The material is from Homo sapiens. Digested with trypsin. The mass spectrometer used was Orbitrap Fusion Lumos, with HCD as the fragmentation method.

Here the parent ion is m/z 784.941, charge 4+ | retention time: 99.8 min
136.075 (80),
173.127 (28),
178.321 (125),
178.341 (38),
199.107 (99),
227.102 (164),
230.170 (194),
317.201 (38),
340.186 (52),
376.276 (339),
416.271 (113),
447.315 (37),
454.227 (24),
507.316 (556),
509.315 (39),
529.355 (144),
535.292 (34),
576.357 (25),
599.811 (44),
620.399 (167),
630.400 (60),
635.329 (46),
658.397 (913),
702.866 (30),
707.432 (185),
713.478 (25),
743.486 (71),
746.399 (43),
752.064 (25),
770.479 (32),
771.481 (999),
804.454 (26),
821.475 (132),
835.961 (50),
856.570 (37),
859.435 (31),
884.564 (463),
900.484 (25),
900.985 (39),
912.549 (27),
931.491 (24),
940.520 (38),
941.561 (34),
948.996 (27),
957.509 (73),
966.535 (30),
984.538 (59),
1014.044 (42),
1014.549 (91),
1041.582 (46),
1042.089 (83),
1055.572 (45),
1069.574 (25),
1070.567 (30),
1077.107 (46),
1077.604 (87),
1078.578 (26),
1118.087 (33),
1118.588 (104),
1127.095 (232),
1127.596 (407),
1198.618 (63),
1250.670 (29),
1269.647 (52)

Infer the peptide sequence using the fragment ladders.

The neutral mass is 3135.735 Da for the 4+ precursor at m/z 784.941.

From the C-terminus, the y series, with water plus one proton (19.018) as its origin:
y1 376.276: +357.258 = K(+229.16)
y2 507.316: +131.040 = M
y3 620.399: +113.083 = L/I
y4 707.432: +87.033 = S
y5 821.475: +114.043 = N
y6 984.538: +163.063 = Y
y7 1055.572: +71.034 = A
Spacing between the final y ion and MH+: 2081.17 = an unread stretch

b ladder as read from the N-terminus, with a proton (1.007) as the base:
b1 317.201: +316.194 = S with the terminal +229.16
b2 416.271: +99.070 = V
b3 529.355: +113.084 = L/I
b4 658.397: +129.042 = E
b5 771.481: +113.084 = L/I
b6 884.564: +113.083 = L/I

Joining the ladders at b 884.564 and y 1055.572: 1197.61 = an unread stretch

These steps get as far as [TMT6plex]-SVLELL<1197.61>AYNSLMK[TMT6plex], leaving the gaps open. Read L as L or I.

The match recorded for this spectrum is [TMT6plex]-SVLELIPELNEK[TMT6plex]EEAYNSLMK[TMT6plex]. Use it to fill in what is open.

Gap 1197.61 -> PELNEK[TMT6plex]EE (1197.608)
The whole peptide comes to 3135.735 Da, against 3135.735 measured.

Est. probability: 0.99
Fragment assignments: {"Imm-Y": 136.075, "internal-PE-CO": 199.107, "internal-PE": 227.102, "whole tag": 230.170, "b1": 317.201, "internal-IPE": 340.186, "y1": 376.276, "b2": 416.271, "internal-PELN": 454.227, "y2": 507.316, "b3": 529.355, "y3": 620.399, "a4": 630.400, "b4": 658.397, "y4": 707.432, "a5": 743.486, "b5": 771.481, "y5-NH3": 804.454, "y5": 821.475, "y10²⁺": 835.961, "a6": 856.570, "b6": 884.564, "y11²⁺": 900.484, "y11²⁺ 13C": 900.985, "b12²⁺": 912.549, "y12-NH3²⁺": 948.996, "y12²⁺": 957.509, "y6-H2O": 966.535, "y6": 984.538, "y13²⁺": 1014.044, "y13²⁺ 13C": 1014.549, "b14²⁺": 1041.582, "b14²⁺ 13C": 1042.089, "y7": 1055.572, "b15²⁺": 1077.107, "b15²⁺ 13C": 1077.604, "y14²⁺": 1078.578, "y15-H2O²⁺": 1118.087, "y15-NH3²⁺": 1118.588, "y15²⁺": 1127.095, "y15²⁺ 13C": 1127.596, "b18-NH3²⁺": 1250.670}